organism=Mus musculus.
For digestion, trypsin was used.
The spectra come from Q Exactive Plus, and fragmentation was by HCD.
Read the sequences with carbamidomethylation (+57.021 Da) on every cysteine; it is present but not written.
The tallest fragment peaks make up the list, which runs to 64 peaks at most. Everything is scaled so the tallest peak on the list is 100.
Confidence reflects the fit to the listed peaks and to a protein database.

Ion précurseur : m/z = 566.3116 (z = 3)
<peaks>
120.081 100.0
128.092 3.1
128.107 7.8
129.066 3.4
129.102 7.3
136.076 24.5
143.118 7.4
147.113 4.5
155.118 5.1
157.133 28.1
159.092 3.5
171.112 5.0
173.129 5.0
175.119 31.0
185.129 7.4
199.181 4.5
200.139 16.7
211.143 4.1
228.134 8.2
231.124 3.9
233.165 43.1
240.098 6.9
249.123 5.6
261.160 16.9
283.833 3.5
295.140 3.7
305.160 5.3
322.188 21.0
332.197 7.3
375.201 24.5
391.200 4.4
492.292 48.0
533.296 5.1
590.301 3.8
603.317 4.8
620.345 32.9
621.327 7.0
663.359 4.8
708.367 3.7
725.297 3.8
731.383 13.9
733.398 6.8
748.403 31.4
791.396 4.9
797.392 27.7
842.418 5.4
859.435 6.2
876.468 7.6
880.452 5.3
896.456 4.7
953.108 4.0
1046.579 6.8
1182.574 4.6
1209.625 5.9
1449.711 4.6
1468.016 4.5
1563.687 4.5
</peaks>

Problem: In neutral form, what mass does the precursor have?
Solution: It comes to 1695.913 Da, via (m/z − 1.00728) × 3.

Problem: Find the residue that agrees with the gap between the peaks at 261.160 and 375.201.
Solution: Between the peaks lies a gap of 114.041, matching asparagine (N), for which the residue mass is 114.043.

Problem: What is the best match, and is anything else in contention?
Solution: FINLYGLQQQGIFR, probability 0.99

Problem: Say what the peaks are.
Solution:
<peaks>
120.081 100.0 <Imm-F>
128.092 3.1 <?>
128.107 7.8 <?>
129.066 3.4 <?>
129.102 7.3 <?>
136.076 24.5 <Imm-Y>
143.118 7.4 <GL-CO internal>
147.113 4.5 <?>
155.118 5.1 <?>
157.133 28.1 <?>
159.092 3.5 <?>
171.112 5.0 <GL internal>
173.129 5.0 <?>
175.119 31.0 <y1>
185.129 7.4 <?>
199.181 4.5 <?>
200.139 16.7 <IN-CO internal>
211.143 4.1 <?>
228.134 8.2 <IN internal>
231.124 3.9 <?>
233.165 43.1 <a2>
240.098 6.9 <?>
249.123 5.6 <?>
261.160 16.9 <b2>
283.833 3.5 <?>
295.140 3.7 <?>
305.160 5.3 <y2-NH3>
322.188 21.0 <y2>
332.197 7.3 <?>
375.201 24.5 <b3>
391.200 4.4 <NLY internal>
492.292 48.0 <y4>
533.296 5.1 <?>
590.301 3.8 <?>
603.317 4.8 <y5-NH3>
620.345 32.9 <y5>
621.327 7.0 <?>
663.359 4.8 <?>
708.367 3.7 <b6>
725.297 3.8 <?>
731.383 13.9 <y6-NH3>
733.398 6.8 <?>
748.403 31.4 <y6>
791.396 4.9 <?>
797.392 27.7 <?>
842.418 5.4 <?>
859.435 6.2 <y7-NH3>
876.468 7.6 <y7>
880.452 5.3 <?>
896.456 4.7 <?>
953.108 4.0 <?>
1046.579 6.8 <y9>
1182.574 4.6 <?>
1209.625 5.9 <y10>
1449.711 4.6 <?>
1468.016 4.5 <?>
1563.687 4.5 <?>
</peaks>

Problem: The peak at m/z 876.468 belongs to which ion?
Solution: The signal at m/z 876.468 corresponds to y7, namely the last 7 residues (QQQGIFR), charge 1+.

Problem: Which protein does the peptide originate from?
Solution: SLIT-ROBO Rho GTPase-activating protein 3 (Srgap3, Q812A2), residues 529 to 542.

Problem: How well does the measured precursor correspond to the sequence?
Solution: By calculation the m/z is 566.3105, which means an error of +1.9 ppm.